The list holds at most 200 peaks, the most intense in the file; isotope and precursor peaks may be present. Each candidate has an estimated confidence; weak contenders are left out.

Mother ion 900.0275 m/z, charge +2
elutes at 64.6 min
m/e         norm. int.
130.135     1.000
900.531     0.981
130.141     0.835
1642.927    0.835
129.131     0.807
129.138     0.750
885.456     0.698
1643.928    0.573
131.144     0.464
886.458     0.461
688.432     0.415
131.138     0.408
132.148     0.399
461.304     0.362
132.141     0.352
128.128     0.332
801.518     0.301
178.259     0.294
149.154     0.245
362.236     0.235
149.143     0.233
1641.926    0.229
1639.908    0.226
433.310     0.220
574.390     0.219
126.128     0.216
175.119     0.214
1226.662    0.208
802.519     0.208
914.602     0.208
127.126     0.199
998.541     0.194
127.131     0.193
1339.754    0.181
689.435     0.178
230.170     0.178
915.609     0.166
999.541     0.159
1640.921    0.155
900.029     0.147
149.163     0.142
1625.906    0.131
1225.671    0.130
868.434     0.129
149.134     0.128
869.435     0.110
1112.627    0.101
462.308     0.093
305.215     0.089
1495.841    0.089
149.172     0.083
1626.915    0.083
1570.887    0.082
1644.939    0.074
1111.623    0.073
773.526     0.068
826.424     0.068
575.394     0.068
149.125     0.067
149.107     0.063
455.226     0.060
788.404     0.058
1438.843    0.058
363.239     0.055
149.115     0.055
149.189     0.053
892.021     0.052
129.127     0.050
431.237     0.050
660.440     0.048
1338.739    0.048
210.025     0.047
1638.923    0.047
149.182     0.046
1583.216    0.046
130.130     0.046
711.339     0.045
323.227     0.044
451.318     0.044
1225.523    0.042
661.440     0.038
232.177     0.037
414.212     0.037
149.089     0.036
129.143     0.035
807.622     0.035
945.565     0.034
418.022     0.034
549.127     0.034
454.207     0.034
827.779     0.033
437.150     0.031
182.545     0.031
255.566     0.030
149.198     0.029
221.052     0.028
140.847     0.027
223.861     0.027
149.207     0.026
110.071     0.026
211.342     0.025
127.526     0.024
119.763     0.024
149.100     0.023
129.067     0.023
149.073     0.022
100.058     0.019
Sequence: [TMTpro]-GVINIIPGSGGVAGQR (very strong, 99%)
Monoisotopic mass: 1798.0386 Da; Precursor mass error: +1.0 ppm; Bond coverage: 9 of 15; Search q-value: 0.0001; From protein: Mitochondrial 10-formyltetrahydrofolate dehydrogenase (Aldh1l2, Q8K009); Protein positions: 642-657; Protein's organism: Mus musculus; Stretches of unproven order: G8-V12, A13-Q15
Identified fragments: 175.119 y1; 431.237 y4; 788.404 y9; 885.456 y10; 998.541 y11; 1111.623 y12; 1225.671 y13; 362.236 b1; 461.304 b2; 574.390 b3; 688.432 b4; 801.518 b5; 914.602 b6; 414.212 y4-NH3; 868.434 y10-NH3; 433.310 a2; 660.440 a4; 773.526 a5; 900.029 precursor++; 129.067 internal AG; 455.226 internal PGSGGV; 305.215 cleaved tag; 126.128 reporter; 127.126 reporter; 127.131 reporter; 128.128 reporter; 129.127 reporter; 129.131 reporter; 129.138 reporter; 129.143 reporter; 130.130 reporter; 130.135 reporter; 130.141 reporter; 131.138 reporter; 131.144 reporter; 132.141 reporter; 132.148 reporter; 363.239 b1 13C; 462.308 b2 13C; 575.394 b3 13C; 661.440 a4 13C; 689.435 b4 13C; 802.519 b5 13C; 869.435 y10-NH3 13C; 886.458 y10 13C; 915.609 b6 13C; 999.541 y11 13C; 1112.627 y12 13C

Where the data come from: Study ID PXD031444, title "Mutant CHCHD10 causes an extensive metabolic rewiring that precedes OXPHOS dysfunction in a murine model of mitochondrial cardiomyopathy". Material from Mus musculus was analysed. Conditions of this sample: material: heart. Digest: trypsin. Recorded with HCD fragmentation (instrument: Orbitrap Fusion Lumos).